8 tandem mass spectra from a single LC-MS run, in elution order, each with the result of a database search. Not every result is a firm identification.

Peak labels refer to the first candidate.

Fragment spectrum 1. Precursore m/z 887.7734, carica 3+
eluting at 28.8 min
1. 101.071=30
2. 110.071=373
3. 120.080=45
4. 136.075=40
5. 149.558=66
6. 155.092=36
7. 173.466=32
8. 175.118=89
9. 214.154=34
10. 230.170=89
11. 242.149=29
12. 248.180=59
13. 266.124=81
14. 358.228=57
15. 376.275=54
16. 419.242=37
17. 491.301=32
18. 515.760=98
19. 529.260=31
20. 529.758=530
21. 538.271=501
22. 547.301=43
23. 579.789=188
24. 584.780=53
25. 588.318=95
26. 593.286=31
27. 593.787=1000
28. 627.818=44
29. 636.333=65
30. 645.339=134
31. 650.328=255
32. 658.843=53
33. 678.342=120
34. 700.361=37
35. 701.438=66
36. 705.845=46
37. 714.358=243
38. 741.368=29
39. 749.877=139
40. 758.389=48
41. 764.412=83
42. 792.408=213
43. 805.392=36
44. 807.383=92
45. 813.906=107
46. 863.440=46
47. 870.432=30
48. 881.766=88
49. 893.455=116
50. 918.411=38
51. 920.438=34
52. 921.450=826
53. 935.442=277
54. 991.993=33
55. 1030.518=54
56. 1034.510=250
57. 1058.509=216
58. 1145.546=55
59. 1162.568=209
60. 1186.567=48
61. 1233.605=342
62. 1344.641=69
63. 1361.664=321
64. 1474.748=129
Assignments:
Imm-Q 101.071
Imm-H 110.071
Imm-F 120.080
y1 175.118
internal QI-CO 214.154
intact tag 230.170
internal QI 242.149
internal HQ 266.124
b1 358.228
y3 419.242
b7++ 529.758
y4 547.301
b8-H2O++ 584.780
b3 588.318
b8++ 593.787
b4 645.339
b9++ 650.328
y5 678.342
b10-NH3++ 705.845
b10++ 714.358
b11-NH3++ 741.368
b11++ 749.877
a5 764.412
b5 792.408
b12-NH3++ 805.392
y6 807.383
b12++ 813.906
b13++ 863.440
y14++ 870.432
prec-NH3+++ 881.766
a6 893.455
y7-NH3 918.411
b6 921.450
y7 935.442
b15++ 991.993
a7 1030.518
y8 1034.510
b7 1058.509
y9-NH3 1145.546
y9 1162.568
b8 1186.567
y10 1233.605
y11-NH3 1344.641
y11 1361.664
y12 1474.748
Rank 1: [TMT6plex]-QTEGFEHQIQAQVQEMQMIR as its M+1 isotope (99%)
Modifications: a TMT 6/10/11-plex tag on the N-terminus; Share of listed intensity explained: 83%; Taxon: Chaetomium thermophilum

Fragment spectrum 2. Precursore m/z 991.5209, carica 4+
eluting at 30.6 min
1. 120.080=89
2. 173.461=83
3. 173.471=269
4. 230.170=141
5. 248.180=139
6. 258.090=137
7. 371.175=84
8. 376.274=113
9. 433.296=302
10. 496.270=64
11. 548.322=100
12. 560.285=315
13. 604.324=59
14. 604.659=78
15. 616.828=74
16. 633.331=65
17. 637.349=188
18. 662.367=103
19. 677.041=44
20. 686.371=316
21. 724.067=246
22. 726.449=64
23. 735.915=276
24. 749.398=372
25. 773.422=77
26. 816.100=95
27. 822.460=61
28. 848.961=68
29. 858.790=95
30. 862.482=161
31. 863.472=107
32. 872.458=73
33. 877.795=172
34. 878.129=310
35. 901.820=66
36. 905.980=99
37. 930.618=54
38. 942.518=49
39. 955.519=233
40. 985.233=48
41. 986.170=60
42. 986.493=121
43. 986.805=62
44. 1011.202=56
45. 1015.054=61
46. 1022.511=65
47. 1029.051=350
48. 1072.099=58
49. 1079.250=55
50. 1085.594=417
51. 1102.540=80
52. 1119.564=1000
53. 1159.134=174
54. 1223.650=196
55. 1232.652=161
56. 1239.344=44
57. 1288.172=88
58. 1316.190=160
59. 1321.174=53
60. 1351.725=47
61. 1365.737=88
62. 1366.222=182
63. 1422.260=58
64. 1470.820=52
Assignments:
Imm-F 120.080
intact tag 230.170
internal PC[Carbamidomethyl] 258.090
internal LPC[Carbamidomethyl] 371.175
y1 376.274
y2 433.296
b2 496.270
y3 548.322
y8++ 560.285
b11+++ 604.324
b11+++ 13C 604.659
y9++ 616.828
b3 633.331
b12+++ 637.349
y4 662.367
b13+++ 686.371
b14+++ 724.067
b8++ 735.915
y5 749.398
b16+++ 816.100
b10++ 848.961
b17+++ 858.790
y6 862.482
b18+++ 877.795
b18+++ 13C 878.129
b11++ 905.980
b12++ 955.519
y7 1022.511
b13++ 1029.051
b14++ 1085.594
y8-NH3 1102.540
y8 1119.564
b15++ 1159.134
b16++ 1223.650
y9 1232.652
b18++ 1316.190
b20++ 1422.260
b8 1470.820
Rank 1: [TMT6plex]-EHHYFGLK[TMT6plex]PENVFIFEQGVLPC[Carbamidomethyl]ISNDGK[TMT6plex] as its M+1 isotope (65%) / [TMT6plex]-EHHYFGLK[TMT6plex]PENVFIFEQ[Deamidated]GVLPC[Carbamidomethyl]ISNDGK[TMT6plex] (30%)
The extra dalton could be deamidation or an isotope peak.
Taxon: Chaetomium thermophilum

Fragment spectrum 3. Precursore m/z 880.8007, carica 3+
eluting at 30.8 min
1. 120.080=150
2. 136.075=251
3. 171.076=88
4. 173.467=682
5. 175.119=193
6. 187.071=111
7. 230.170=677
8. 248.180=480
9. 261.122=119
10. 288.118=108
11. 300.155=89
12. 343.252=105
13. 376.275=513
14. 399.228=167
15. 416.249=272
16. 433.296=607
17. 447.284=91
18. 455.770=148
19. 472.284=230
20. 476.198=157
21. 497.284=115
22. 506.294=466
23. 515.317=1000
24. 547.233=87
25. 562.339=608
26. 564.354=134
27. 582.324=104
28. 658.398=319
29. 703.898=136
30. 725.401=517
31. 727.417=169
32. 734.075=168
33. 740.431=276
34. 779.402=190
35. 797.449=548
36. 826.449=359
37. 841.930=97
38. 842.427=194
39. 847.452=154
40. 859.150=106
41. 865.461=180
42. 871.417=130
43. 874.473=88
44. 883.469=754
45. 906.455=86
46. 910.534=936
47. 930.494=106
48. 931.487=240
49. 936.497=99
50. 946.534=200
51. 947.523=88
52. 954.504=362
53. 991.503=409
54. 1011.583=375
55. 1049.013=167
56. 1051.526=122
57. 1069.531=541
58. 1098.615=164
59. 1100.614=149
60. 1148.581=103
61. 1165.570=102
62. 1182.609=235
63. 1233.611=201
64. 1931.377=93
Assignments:
Imm-Y 136.075
internal AD 187.071
intact tag 230.170
internal TAD 288.118
internal DAL 300.155
y1 376.275
b1 416.249
y2 433.296
b2 515.317
y3 562.339
y4 725.401
b4 740.431
b5 797.449
y5 826.449
y6-H2O 865.461
y6 883.469
b6 910.534
y7-H2O 936.497
y7 954.504
b7 1011.583
y8-H2O 1051.526
y8 1069.531
b8 1098.615
y9 1182.609
Rank 1: [TMT6plex]-WVPQGITSTADALDAGTYEGK[TMT6plex] as its M+2 isotope (99%)
Modifications: a TMT 6/10/11-plex tag on the N-terminus and a TMT 6/10/11-plex tag on K21; Share of listed intensity explained: 57%; Taxon: Chaetomium thermophilum

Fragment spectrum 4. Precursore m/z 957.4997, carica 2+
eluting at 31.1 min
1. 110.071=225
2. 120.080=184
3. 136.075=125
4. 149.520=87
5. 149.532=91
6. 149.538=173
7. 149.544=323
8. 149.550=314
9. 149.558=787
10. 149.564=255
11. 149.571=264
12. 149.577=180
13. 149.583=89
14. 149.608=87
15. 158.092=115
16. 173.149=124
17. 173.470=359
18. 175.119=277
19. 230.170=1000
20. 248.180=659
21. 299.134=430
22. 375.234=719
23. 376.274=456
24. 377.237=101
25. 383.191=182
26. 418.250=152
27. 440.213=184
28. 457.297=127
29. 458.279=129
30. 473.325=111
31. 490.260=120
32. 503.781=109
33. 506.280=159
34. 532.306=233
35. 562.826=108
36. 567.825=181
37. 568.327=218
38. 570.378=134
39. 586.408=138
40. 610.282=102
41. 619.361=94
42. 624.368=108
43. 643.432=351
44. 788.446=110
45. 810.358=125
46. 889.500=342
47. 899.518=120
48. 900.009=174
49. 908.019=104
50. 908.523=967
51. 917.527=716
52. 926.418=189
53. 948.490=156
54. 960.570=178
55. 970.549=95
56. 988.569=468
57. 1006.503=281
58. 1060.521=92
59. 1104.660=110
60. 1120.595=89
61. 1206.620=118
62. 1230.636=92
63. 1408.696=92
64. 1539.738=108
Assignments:
Imm-F 120.080
y1-NH3 158.092
y1 175.119
intact tag 230.170
y3 375.234
b1 377.237
y4 490.260
b2 506.280
b3 619.361
prec-H2O++ 948.490
b7 1006.503
b9 1206.620
y13 1408.696
b12 1539.738
Rank 1: [TMT6plex]-FELSNADLSFAN[Deamidated]SLR (90%)
Modifications: a TMT 6/10/11-plex tag on the N-terminus and deamidation on N12; Precursor error: +6.0 ppm; Share of listed intensity explained: 23%; Taxon: Chaetomium thermophilum

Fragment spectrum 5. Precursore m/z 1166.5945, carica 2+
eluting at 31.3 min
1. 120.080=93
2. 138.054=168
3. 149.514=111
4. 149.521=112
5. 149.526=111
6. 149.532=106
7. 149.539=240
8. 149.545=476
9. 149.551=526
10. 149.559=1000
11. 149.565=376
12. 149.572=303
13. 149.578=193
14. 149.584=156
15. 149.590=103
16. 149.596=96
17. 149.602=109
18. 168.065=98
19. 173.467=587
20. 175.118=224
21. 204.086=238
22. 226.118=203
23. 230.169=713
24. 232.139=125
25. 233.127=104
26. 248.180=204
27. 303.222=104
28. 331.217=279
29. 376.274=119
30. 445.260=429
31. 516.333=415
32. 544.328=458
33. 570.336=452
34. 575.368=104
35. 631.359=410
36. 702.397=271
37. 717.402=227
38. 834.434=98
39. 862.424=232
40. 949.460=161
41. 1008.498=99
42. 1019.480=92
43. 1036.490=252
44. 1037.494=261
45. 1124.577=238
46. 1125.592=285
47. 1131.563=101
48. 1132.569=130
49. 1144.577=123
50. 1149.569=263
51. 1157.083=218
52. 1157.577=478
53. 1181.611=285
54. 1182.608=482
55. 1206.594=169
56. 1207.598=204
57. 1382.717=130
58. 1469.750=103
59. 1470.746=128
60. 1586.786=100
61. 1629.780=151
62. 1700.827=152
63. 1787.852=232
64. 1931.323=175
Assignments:
Imm-F 120.080
y1 175.118
intact tag 230.169
y2 232.139
a1 303.222
b1 331.217
b2 445.260
a3 516.333
b3 544.328
y5 570.336
b4 631.359
b5 702.397
y6 717.402
a6 834.434
b6 862.424
b7 949.460
a8 1008.498
b8 1036.490
b8 13C 1037.494
y9 1124.577
b9-H2O 1131.563
b9-H2O 13C 1132.569
b9 1149.569
prec-NH3++ 1157.083
prec-NH3++ 13C 1157.577
y10 1181.611
y10 13C 1182.608
b10 1206.594
b10 13C 1207.598
Rank 1: [TMT6plex]-TNVSAC[Carbamidomethyl]SSIGPYFFPQIGR as its M+2 isotope (99%)
Modifications: a TMT 6/10/11-plex tag on the N-terminus and carbamidomethylation on C6; Share of listed intensity explained: 51%; Taxon: Chaetomium thermophilum

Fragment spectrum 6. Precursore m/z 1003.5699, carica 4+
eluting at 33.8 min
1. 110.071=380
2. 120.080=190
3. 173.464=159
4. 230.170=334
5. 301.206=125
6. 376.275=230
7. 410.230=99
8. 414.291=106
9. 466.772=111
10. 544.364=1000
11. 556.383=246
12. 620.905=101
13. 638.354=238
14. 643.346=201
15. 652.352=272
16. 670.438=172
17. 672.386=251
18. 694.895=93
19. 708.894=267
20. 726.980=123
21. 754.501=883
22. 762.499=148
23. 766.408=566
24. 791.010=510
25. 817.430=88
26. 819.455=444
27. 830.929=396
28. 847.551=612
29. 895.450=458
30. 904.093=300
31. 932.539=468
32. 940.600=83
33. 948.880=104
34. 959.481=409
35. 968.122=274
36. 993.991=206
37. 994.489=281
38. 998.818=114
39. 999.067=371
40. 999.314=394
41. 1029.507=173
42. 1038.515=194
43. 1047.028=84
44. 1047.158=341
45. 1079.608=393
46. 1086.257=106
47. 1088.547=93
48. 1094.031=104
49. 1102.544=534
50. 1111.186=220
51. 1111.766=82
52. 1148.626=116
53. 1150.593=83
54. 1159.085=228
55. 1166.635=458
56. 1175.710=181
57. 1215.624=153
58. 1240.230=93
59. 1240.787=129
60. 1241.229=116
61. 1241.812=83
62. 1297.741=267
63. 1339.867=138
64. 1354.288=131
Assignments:
Imm-H 110.071
Imm-F 120.080
intact tag 230.170
b1 301.206
y1 376.275
b2 414.291
y3 544.364
y6++ 556.383
y7++ 620.905
b10-H2O++ 643.346
b10++ 652.352
y8++ 670.438
b5 672.386
b11++ 708.894
y9++ 726.980
y5 754.501
y10++ 762.499
b12++ 766.408
y11++ 791.010
b6 819.455
b13++ 830.929
y12++ 847.551
b14++ 895.450
y13++ 904.093
b7 932.539
y22+++ 948.880
b15++ 959.481
y14++ 968.122
b16-H2O++ 993.991
b16-NH3++ 994.489
prec-H2O++++ 998.818
prec-NH3++++ 999.067
prec-NH3++++ 13C 999.314
b17-H2O++ 1029.507
b17++ 1038.515
y16++ 1047.158
b8 1079.608
b26+++ 1086.257
b18-NH3++ 1094.031
b18++ 1102.544
y17++ 1111.186
y6 1111.766
b9-H2O 1148.626
b19++ 1159.085
b9 1166.635
y18++ 1175.710
b20++ 1215.624
y19++ 1240.230
y20++ 1297.741
y8 1339.867
y21++ 1354.288
Rank 1: [TMT6plex]-AISGNFLFSHLDEEQSAQILGALVEK[TMT6plex]PIPAK[TMT6plex] as its M+1 isotope (99%)
Modifications: a TMT 6/10/11-plex tag on the N-terminus, a TMT 6/10/11-plex tag on K26 and a TMT 6/10/11-plex tag on K31; Share of listed intensity explained: 91%; Taxon: Chaetomium thermophilum

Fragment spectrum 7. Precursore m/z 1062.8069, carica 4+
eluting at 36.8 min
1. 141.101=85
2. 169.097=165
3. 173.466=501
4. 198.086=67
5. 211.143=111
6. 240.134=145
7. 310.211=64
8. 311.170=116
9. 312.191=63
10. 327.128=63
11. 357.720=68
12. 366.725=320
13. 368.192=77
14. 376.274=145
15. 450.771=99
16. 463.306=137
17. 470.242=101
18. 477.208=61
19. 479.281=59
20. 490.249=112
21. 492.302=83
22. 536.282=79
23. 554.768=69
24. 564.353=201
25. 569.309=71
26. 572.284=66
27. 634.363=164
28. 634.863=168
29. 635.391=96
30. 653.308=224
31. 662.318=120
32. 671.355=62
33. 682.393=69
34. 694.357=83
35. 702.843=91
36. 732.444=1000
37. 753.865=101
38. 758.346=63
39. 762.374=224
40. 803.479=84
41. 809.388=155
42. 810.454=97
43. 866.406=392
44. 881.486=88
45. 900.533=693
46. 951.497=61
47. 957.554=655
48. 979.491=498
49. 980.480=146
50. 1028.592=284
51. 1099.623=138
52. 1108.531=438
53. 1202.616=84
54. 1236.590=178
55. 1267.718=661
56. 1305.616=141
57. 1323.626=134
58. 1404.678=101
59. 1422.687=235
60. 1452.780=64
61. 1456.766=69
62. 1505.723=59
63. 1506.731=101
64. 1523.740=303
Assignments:
internal AP-CO 141.101
internal AP 169.097
internal PL 211.143
internal APA 240.134
internal PLV 310.211
internal APAA 311.170
internal TPL 312.191
y5-H2O++ 357.720
y5++ 366.725
internal PAAAG 368.192
y1 376.274
y7++ 450.771
y2 463.306
internal PLVC[Carbamidomethyl] 470.242
internal YQNA 477.208
y8++ 479.281
b2 492.302
y3 564.353
internal PLVC[Carbamidomethyl]V 569.309
y12++ 634.363
y12++ 13C 634.863
y4 635.391
internal PLVC[Carbamidomethyl]VL 682.393
b4 694.357
y5 732.444
y6 803.479
b5 809.388
b6 866.406
y7 900.533
a7 951.497
y8 957.554
b7 979.491
y9 1028.592
y10 1099.623
b8 1108.531
b9 1236.590
y12 1267.718
b10-H2O 1305.616
b10 1323.626
b11-H2O 1404.678
b11 1422.687
b12-H2O 1505.723
b12-H2O 13C 1506.731
b12 1523.740
Rank 1: [TMT6plex]-VYSDDGLEQSVTPLVC[Carbamidomethyl]VLQAVYQNAPAAAGPAPATSK[TMT6plex] as its M+2 isotope (95%)
Modifications: a TMT 6/10/11-plex tag on the N-terminus, carbamidomethylation on C16 and a TMT 6/10/11-plex tag on K37; Share of listed intensity explained: 79%; Taxon: Chaetomium thermophilum

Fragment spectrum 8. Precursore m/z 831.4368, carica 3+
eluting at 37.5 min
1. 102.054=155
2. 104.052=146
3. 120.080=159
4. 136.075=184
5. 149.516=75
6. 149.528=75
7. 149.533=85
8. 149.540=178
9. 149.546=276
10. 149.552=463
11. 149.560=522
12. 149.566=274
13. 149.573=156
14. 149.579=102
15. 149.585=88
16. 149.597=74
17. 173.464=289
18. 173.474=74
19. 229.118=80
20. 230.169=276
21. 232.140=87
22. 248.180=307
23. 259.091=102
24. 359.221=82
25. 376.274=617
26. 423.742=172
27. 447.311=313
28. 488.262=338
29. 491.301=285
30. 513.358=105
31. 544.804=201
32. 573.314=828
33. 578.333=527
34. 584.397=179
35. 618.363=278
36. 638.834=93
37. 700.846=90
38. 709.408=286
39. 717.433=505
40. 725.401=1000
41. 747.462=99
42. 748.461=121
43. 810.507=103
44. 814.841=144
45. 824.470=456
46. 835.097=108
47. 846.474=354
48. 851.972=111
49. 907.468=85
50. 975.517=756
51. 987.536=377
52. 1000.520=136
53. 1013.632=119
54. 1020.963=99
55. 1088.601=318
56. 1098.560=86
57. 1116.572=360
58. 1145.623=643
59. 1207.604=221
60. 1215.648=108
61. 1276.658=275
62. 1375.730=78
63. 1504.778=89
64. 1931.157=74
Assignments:
Imm-E 102.054
Imm-M 104.052
Imm-F 120.080
Imm-Y 136.075
internal VE 229.118
intact tag 230.169
internal EE 259.091
y1 376.274
y2 491.301
y3 578.333
b4 618.363
b5 717.433
y4 725.401
y5 824.470
b6 846.474
b7 975.517
y6 987.536
b8 1088.601
y7-H2O 1098.560
y7 1116.572
b9 1145.623
y8 1215.648
b10 1276.658
b11 1375.730
b12 1504.778
Rank 1: [TMT6plex]-TSSLVEELGMVEYVFSDK[TMT6plex] as its M+1 isotope (99%)
Modifications: a TMT 6/10/11-plex tag on the N-terminus and a TMT 6/10/11-plex tag on K18; Share of listed intensity explained: 53%; Taxon: Chaetomium thermophilum

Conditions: The sample was taken from Thermochaetoides thermophila. Sample details: strain: CGMCC 3.17990; material: mycelium; medium: CCM medium; time: 3 days growth; temperature: 30, 50 and 55 °C mixed in one TMT set; fraction: 17. Proteolytic enzyme: trypsin. For these measurements the instrument was Q Exactive Plus and fragmentation was done by HCD.